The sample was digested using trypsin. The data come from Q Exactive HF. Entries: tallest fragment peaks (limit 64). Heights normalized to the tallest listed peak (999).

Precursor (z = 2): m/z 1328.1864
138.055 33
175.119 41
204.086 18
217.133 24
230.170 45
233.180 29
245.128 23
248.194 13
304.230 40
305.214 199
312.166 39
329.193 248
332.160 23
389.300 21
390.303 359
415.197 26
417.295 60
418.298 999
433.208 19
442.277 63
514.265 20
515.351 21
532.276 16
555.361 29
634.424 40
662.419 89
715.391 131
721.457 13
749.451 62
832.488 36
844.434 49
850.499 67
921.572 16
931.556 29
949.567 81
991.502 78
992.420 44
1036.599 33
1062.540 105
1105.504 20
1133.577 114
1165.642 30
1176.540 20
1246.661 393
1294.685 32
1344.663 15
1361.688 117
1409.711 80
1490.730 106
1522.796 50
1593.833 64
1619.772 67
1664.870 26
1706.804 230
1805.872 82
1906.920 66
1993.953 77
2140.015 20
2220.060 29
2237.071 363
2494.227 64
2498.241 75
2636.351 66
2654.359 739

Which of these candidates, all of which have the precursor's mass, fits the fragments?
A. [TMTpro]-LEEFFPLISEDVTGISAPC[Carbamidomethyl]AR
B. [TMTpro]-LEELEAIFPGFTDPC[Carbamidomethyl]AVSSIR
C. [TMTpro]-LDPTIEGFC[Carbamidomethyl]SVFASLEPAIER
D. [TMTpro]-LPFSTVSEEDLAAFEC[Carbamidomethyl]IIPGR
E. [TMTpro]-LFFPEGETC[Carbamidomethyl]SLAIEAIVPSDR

Answer: D, [TMTpro]-LPFSTVSEEDLAAFEC[Carbamidomethyl]IIPGR.

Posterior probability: 99%
Peaks accounted for: y1 at 175.119; int. PF-CO at 217.133; int. PF at 245.128; intact tag at 305.214; y3-NH3 at 312.166; y3 at 329.193; int. PFS at 332.160; a1 at 390.303; b1 at 418.298; int. PFST at 433.208; y4 at 442.277; b2 at 515.351; int. PFSTV at 532.276; y5 at 555.361; a3 at 634.424; b3 at 662.419; y6 at 715.391; a4 at 721.457; b4 at 749.451; b5-H2O at 832.488; y7 at 844.434; b5 at 850.499; a6 at 921.572; b6-H2O at 931.556; b6 at 949.567; y8 at 991.502; b7 at 1036.599; y9 at 1062.540; y10 at 1133.577; b8 at 1165.642; y11 at 1246.661; b9 at 1294.685; y12-NH3 at 1344.663; y12 at 1361.688; b10 at 1409.711; y13 at 1490.730; b11 at 1522.796; b12 at 1593.833; y14 at 1619.772; b13 at 1664.870; y15 at 1706.804; y16 at 1805.872; y17 at 1906.920; y18 at 1993.953; y20-H2O at 2220.060